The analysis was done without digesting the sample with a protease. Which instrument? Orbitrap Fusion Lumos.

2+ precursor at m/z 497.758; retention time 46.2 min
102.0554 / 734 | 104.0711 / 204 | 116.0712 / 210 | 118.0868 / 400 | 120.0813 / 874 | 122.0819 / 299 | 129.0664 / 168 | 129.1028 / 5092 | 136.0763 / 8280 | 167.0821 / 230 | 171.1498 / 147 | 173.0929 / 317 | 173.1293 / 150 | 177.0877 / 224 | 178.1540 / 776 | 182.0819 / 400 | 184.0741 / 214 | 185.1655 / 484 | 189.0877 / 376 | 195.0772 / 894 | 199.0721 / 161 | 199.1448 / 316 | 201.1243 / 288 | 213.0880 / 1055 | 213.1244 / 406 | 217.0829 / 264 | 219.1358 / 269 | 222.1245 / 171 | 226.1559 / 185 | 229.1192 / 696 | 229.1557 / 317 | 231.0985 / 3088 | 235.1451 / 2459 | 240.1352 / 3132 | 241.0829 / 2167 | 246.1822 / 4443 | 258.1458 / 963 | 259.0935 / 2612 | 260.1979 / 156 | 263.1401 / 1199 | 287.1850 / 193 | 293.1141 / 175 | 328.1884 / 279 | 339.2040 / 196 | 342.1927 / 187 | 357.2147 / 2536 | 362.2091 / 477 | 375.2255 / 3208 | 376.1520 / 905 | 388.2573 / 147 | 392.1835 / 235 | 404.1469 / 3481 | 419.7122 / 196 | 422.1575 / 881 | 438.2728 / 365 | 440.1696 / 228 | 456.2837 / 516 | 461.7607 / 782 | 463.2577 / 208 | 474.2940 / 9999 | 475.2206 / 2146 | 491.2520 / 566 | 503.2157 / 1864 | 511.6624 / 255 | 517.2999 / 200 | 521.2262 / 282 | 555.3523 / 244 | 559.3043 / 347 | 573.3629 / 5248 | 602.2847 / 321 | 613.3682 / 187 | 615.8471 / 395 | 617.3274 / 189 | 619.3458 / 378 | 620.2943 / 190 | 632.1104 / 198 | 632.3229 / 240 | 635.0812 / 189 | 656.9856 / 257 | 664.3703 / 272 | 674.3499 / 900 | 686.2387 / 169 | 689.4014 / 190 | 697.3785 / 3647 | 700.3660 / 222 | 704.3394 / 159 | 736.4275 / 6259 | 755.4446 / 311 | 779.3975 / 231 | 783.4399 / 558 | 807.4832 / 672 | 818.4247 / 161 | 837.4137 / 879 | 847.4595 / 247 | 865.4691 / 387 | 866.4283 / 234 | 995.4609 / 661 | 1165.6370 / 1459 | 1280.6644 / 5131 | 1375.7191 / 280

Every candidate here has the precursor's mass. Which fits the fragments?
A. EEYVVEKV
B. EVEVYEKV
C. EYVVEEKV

Answer: A

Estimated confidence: firm, 99%
Peak identities:
mz,ion
474.2940,y4
136.0763,imm(Y)
736.4275,y6
573.3629,y5
246.1822,y2
404.1469,b3-H2O
375.2255,y3
240.1352,internal EK-H2O
231.0985,a2
259.0935,b2
357.2147,y3-H2O
235.1451,internal YV-CO
241.0829,b2-H2O
503.2157,b4-H2O
263.1401,internal YV
258.1458,internal EK
422.1575,b3
102.0554,a1
229.1192,internal VE
491.2520,internal EYVV
456.2837,y4-H2O
362.2091,internal YVV
118.0868,y1
865.4691,y7
602.2847,b5-H2O
229.1557,y2-NH3
199.1448,internal VV
201.1243,internal VE-CO
521.2262,b4
328.1884,internal VVE
847.4595,y7-H2O
555.3523,y5-H2O
392.1835,internal EYV
287.1850,y5^2+
620.2943,b5
293.1141,internal EY
171.1498,internal VV-CO